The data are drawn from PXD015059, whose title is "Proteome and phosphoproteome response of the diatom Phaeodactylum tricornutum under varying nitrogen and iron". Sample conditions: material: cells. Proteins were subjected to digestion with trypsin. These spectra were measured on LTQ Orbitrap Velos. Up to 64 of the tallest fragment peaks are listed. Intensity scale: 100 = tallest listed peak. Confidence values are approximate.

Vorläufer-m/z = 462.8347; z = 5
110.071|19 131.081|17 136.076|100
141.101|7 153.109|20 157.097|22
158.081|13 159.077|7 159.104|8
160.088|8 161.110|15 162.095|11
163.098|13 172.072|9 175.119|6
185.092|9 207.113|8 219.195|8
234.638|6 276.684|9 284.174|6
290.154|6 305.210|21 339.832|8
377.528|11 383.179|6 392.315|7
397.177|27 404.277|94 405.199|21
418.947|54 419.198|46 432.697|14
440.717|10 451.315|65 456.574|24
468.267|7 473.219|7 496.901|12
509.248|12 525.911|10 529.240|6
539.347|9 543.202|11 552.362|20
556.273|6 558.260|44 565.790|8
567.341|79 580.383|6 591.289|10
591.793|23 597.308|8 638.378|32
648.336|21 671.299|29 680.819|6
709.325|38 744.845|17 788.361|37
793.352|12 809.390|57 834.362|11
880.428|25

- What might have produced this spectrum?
  (+304.21)-VYAPSAGDDLHAPDEGHVR - high

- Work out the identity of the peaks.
  imm(Y) 136.08
b1 404.28
b2 567.34
y7 809.39
y16^3 558.26
y13^2 709.33
y15^2 788.36
b3 638.38
y8 880.43
int(PS-CO) 157.10
whole tag 305.21
y7^2 405.20
imm(H) 110.07
int(SA-CO) 131.08
y14^2 744.85
y14^3 496.90
y9^2 509.25
int(PSAGDD) 543.20
y10^3 377.53
y8^2 440.72
y15^3 525.91
int(PS) 185.09
a2 539.35
y5 597.31
y10^2 565.79
y9^3 339.83
int(SA) 159.08
y4 468.27
y13^3 473.22
y4^2 234.64
y5-H2O^2 290.15
y1 175.12
y12^2 680.82

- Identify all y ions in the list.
  y1, y4, y5, y7, y8, y9, y10, y12, y13, y14, y15 and y16.

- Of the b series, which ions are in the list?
  b1, b2 and b3.